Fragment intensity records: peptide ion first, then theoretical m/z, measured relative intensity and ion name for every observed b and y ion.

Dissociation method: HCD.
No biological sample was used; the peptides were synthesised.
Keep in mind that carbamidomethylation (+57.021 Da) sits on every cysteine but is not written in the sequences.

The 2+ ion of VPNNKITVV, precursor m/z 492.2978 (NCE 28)
118.086   150 y1
197.128   80 b2
217.155   110 y2
318.202   20 y3
384.224   190 b7++
433.758   120 b8++
442.764   1000 y8++
553.309   50 b5
559.381   20 y5
666.393   80 b6
673.424   30 y6
767.441   210 b7
787.467   160 y7
866.509   70 b8
884.520   130 y8

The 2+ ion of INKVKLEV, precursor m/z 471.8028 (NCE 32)
118.086   690 y1
228.134   380 b2
247.129   90 y2
356.229   110 b3
358.239   270 y6++
360.213   80 y3
413.263   180 b7++
415.261   960 y7++
455.298   280 b4
488.308   740 y4
583.393   240 b5
587.376   770 y5
696.477   60 b6
715.471   1000 y6
825.519   80 b7
829.514   580 y7

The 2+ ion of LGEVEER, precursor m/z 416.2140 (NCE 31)
171.113   190 b2
175.119   220 y1
300.155   90 b3
304.162   110 y2
399.224   10 b4
433.204   200 y3
532.273   320 y4
661.315   250 y5
718.337   1000 y6

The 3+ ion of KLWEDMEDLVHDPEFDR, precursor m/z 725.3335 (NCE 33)
175.119   150 y1
242.186   70 b2
290.146   10 y2
428.266   30 b3
437.214   60 y3
458.201   230 y7++
507.736   30 y8++
557.308   20 b4
564.278   30 y9++
566.257   20 y4
621.791   30 y10++
663.310   1000 y5
672.335   30 b5
686.312   20 y11++
698.832   20 b11++
751.833   40 y12++
756.345   60 b12++
778.337   200 y6
803.376   20 b6
809.346   70 y13++
873.867   70 y14++
915.396   270 y7
932.418   20 b7
966.907   140 y15++
1000.441   10 b16++
1014.464   90 y8
1023.449   40 y16++
1047.445   120 b8
1127.548   30 y9
1160.529   60 b9
1242.575   30 y10
1259.598   60 b10
1371.618   20 y11

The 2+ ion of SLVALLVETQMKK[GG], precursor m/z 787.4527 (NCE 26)
201.123   240 b2
261.156   220 y1
300.192   280 b3
371.229   420 b4
389.251   190 y2
484.313   470 b5
520.291   200 y3
597.397   440 b6
602.342   30 y9++
637.860   150 y10++
648.350   130 y4
687.395   160 y11++
696.465   230 b7
749.397   360 y5
825.508   60 b8
878.440   750 y6
926.556   70 b9
977.508   1000 y7
1054.614   40 b10
1090.593   840 y8
1185.655   80 b11
1203.677   270 y9
1274.714   240 y10
1313.750   60 b12
1373.782   40 y11

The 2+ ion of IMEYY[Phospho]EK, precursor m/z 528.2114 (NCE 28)
147.113   70 y1
245.132   240 b2
276.155   60 y2
374.174   50 b3
471.669   90 y6++
519.185   200 y3
682.248   480 y4
811.291   540 y5
942.331   1000 y6

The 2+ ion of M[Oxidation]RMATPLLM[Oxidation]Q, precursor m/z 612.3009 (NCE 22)
147.076   410 y1
294.112   660 y2
304.144   30 b2
407.196   230 y3
409.207   60 b7++
465.749   450 b8++
506.221   140 b4
538.783   40 y9++
539.266   990 b9++
607.269   800 b5
617.333   580 y5
718.380   80 y6
817.406   600 b7
930.490   1000 b8
1076.559   130 y9
1077.525   400 b9

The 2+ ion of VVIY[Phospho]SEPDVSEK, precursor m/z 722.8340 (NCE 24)
147.113   10 y1
199.144   200 b2
312.228   60 b3
363.187   60 y3
462.256   30 y4
555.258   70 b4
623.766   1000 y10++
642.290   20 b5
673.300   130 y11++
674.336   170 y6
771.332   40 b6
803.378   50 y7
890.410   150 y8
1082.481   20 b9
1133.440   220 y9
1246.524   180 y10

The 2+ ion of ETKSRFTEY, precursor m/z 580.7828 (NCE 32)
182.081   390 y1
231.098   120 b2
311.124   30 y2
375.201   90 b6++
412.171   30 y3
425.725   70 b7++
465.738   220 y7++
490.246   240 b8++
516.261   260 y8++
602.326   60 b5
715.341   150 y5
749.394   140 b6
802.373   1000 y6
850.442   150 b7
930.468   520 y7
979.484   250 b8
1031.516   60 y8

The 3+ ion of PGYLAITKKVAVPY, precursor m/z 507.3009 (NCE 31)
155.081   110 b2
182.081   70 y1
279.134   1000 y2
318.145   210 b3
378.202   20 y3
431.229   90 b4
486.797   20 b9++
502.266   180 b5
536.332   30 b10++
571.850   80 b11++
615.350   40 b6
621.384   140 b12++
711.921   20 y13++
716.398   10 b7

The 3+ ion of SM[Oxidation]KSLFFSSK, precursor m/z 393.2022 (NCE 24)
147.113   110 y1
234.145   170 y2
234.626   120 y4++
235.075   60 b2
282.147   30 b5++
308.160   110 y5++
321.177   470 y3
355.681   30 b6++
363.170   50 b3
450.202   60 b4
468.245   1000 y4
472.266   80 y8++
545.784   100 y9++
563.286   170 b5
615.314   320 y5
710.354   100 b6
728.398   20 y6
815.430   30 y7

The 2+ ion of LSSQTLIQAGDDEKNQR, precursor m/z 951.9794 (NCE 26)
175.119   105 y1
201.123   35 b2
303.178   88 y2
416.214   70 b4
417.220   175 y3
517.262   228 b5
545.315   158 y4
580.768   35 y10++
630.346   351 b6
637.310   35 y11++
674.358   351 y5
693.852   53 y12++
743.430   281 b7
744.376   211 y13++
789.385   333 y6
808.405   123 y14++
851.921   544 y15++
871.488   158 b8
895.437   158 y16++
904.412   123 y7
961.433   825 y8
999.547   18 b10
1032.470   860 y9
1114.574   105 b11
1160.529   1000 y10
1229.601   123 b12
1273.613   754 y11
1386.697   246 y12
1487.745   158 y13

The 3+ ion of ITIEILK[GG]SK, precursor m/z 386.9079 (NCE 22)
147.113   30 y1
215.139   570 b2
234.145   320 y2
238.645   20 y3++
295.187   100 y4++
328.223   30 b3
351.729   20 y5++
457.266   540 b4
472.792   180 y7++
476.283   1000 y3
523.316   180 y8++
570.350   230 b5
589.367   500 y4
702.451   380 y5
831.493   490 y6